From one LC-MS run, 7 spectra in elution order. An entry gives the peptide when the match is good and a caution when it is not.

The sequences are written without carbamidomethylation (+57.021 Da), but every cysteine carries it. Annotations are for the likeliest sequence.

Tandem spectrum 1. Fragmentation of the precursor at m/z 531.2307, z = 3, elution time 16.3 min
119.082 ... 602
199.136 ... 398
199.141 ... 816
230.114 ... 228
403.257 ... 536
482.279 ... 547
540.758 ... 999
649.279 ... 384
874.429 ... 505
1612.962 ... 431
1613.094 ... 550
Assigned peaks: 649.28 y5 | 874.43 y7 | 230.11 b2 | 540.76 y9-H3PO4^2
Ranking:
1) TQSPHS(+79.97)PKEESER	moderate, 70%
2) TQS(+79.97)PHSPKEESER	very low, 5%
The fragments leave the site open.

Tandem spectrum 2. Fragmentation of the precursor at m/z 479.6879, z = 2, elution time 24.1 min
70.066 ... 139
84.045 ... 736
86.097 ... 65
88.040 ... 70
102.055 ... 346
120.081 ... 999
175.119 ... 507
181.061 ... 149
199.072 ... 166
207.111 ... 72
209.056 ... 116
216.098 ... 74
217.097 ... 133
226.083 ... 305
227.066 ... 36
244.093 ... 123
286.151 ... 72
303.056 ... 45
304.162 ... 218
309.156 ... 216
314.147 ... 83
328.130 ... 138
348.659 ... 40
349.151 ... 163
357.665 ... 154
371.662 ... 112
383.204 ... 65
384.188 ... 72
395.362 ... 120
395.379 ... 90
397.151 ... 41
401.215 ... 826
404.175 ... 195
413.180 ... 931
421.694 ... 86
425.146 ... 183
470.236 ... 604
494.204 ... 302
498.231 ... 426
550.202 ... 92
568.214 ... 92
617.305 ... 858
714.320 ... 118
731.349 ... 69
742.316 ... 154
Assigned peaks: 175.12 y1 | 304.16 y2 | 401.22 y3 | 568.21 y4 | 244.09 b2 | 286.15 y2-H2O | 383.20 y3-H2O | 384.19 y3-NH3 | 470.24 y4-H3PO4 | 550.20 y4-H2O | 617.31 y5-H3PO4 | 309.16 y5-H3PO4^2 | 731.35 y6-H3PO4 | 226.08 b2-H2O | 227.07 b2-NH3 | 102.06 a1 | 216.10 a2 | 70.07 immonium P | 84.05 immonium E-H2O | 120.08 immonium F
Ranking:
1) ENFS(+79.97)PER	high, 95%

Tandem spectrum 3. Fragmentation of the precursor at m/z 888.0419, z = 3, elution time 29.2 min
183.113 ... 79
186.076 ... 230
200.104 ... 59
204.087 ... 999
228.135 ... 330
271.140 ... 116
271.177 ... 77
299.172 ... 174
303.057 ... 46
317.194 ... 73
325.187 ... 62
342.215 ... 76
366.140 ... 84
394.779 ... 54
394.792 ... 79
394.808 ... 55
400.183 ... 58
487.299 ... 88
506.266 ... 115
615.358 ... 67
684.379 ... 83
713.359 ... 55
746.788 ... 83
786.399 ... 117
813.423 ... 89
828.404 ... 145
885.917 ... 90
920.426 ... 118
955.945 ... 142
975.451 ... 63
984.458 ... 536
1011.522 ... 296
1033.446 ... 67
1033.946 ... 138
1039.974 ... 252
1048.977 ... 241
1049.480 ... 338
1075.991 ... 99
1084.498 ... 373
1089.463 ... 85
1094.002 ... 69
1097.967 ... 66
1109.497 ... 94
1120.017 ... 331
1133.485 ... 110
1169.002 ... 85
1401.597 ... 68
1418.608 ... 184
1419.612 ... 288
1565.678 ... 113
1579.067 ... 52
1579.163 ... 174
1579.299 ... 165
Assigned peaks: 317.19 y3 | 487.30 y5 | 615.36 y6 | 1109.50 y10 | 228.14 b3 | 299.17 b4 | 684.38 y7-H3PO4 | 813.42 y8-H3PO4 | 1011.52 y10-H3PO4 | 506.27 y10-H3PO4^2 | 713.36 y13-H3PO4^2 | 828.40 y15-H3PO4^2 | 885.92 y16-H3PO4^2 | 1033.45 y19-H3PO4^2 | 1097.97 y20-H3PO4^2 | 1133.49 y21-H3PO4^2 | 1169.00 y22-H3PO4^2 | 271.18 a4 | 1033.95 y19-H3PO4^2+i
Ranking:
1) GAVAAEGAS(+79.97)DTEREEPTES(+79.97)QGLAAR	high, 95%

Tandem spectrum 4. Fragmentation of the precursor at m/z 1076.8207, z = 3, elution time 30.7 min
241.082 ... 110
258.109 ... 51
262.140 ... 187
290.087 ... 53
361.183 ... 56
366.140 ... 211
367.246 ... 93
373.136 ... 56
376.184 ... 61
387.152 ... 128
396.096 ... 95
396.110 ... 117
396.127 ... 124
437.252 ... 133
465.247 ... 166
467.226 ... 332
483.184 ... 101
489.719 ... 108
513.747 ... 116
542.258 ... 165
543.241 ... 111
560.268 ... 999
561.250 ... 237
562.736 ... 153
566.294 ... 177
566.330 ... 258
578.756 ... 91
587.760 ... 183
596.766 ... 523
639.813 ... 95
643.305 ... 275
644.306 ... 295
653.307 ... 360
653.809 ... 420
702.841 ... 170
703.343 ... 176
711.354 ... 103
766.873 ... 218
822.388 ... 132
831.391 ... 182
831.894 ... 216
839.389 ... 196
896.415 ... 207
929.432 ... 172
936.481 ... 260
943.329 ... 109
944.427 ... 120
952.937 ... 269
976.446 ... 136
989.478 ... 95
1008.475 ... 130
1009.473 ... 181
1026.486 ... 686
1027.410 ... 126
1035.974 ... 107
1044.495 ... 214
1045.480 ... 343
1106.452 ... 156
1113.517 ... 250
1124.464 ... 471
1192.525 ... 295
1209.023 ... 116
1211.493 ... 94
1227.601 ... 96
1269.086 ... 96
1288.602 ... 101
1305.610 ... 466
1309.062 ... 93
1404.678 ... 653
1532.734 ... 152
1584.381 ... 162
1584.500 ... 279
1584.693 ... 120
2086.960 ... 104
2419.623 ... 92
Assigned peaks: 262.14 y2 | 376.18 y3 | 560.27 y5 | 1027.41 y9 | 1124.46 y10 | 562.74 y10^2 | 1211.49 y11 | 465.25 b4 | 566.29 b5 | 839.39 b8 | 976.45 b9 | 1192.53 b11 | 596.77 b11^2 | 1305.61 b12 | 653.31 b12^2 | 1404.68 b13 | 702.84 b13^2 | 1532.73 b14 | 766.87 b14^2 | 831.39 b15^2 | 952.94 b17^2 | 1009.47 b18^2 | 542.26 y5-H2O | 543.24 y5-NH3 | 643.31 y6-H3PO4 | 929.43 y9-H3PO4 | 1026.49 y10-H3PO4 | 1106.45 y10-H2O | 513.75 y10-H3PO4^2 | 1113.52 y11-H3PO4 | 1045.48 b10-H2O | 587.76 b11-H2O^2 | 644.31 b12-H2O^2 | 822.39 b15-H2O^2 | 944.43 b17-NH3^2 | 2086.96 b19-H2O | 437.25 a4 | 258.11 internal QE | 373.14 internal EEN | 387.15 internal QEE | 467.23 internal DLHT | 483.18 internal EHSE | 653.81 b12^2+i | 703.34 b13^2+i | 831.89 b15^2+i
Ranking:
1) VDLHTSGEHSELVQEENLSPGTQT(+79.97)PSNDK	high, 95%

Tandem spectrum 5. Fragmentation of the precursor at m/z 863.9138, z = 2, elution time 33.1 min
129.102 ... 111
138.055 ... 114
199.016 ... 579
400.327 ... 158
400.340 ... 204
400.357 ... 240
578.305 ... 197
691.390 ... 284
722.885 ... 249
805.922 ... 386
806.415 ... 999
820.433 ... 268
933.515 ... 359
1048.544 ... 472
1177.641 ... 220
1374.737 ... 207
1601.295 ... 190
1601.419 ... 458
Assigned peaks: 578.31 y4 | 691.39 y5 | 820.43 y6 | 933.52 y7 | 1048.54 y8 | 1374.74 y11
Ranking:
1) QGS(+79.97)PTKDIEIQFQR	high, 90%

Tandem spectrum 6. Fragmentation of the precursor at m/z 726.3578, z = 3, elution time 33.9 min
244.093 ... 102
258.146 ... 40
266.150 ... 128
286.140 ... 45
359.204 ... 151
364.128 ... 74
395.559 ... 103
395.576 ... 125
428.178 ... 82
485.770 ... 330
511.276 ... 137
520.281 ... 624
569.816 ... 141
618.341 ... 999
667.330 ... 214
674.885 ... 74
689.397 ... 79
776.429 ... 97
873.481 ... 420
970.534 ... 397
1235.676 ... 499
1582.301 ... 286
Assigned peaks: 359.20 y3 | 689.40 y6 | 776.43 y7 | 873.48 y8 | 970.53 y9 | 485.77 y9^2 | 667.33 y12^2 | 286.14 b3 | 520.28 y10-H3PO4^2 | 569.82 y11-H3PO4^2 | 1235.68 y12-H3PO4 | 618.34 y12-H3PO4^2 | 674.89 y13-H3PO4^2 | 258.15 a3 | 364.13 internal PVS(+79.97)
Ranking:
1) DGLNQTTIPVS(+79.97)PPSTTKPSR at M+1	high, 90%

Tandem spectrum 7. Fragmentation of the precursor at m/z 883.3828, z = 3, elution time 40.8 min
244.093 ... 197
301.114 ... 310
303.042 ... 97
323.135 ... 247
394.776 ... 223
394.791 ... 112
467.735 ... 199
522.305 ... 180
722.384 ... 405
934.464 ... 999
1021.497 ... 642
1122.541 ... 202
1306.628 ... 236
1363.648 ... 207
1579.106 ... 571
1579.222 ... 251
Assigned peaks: 522.31 y4 | 722.38 y6 | 934.46 y8 | 467.74 y8^2 | 1021.50 y9 | 1122.54 y10 | 1306.63 y12 | 1363.65 y13 | 323.14 b3 | 244.09 internal NE | 301.11 internal NEG
Ranking:
1) (-17.03)-QPNEGSSSQEEEGPSTSPDAESLFR	high, 90%

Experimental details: The sample analysed here came from Homo sapiens. The study examines how the DNA double strand break inducer etoposide changes phosphorylation of the NF-kB subunit RelA and its binding partners over time in U2OS cells. HA-RelA was immunoprecipitated from cells treated with etoposide for 30, 60 or 120 min or with DMSO vehicle, with three biological replicates each. Phosphopeptides were then quantified label-free. HA-RelA U2OS lysates; anti-HA magnetic bead IP, RapiGest elution, trypsin digestion, TiO2 phosphopeptide enrichment; nanoLC C18 80 min gradient on Q Exactive HF, DDA top 10. The protease here was trypsin. Tandem mass spectra were obtained on Q Exactive HF by means of HCD fragmentation.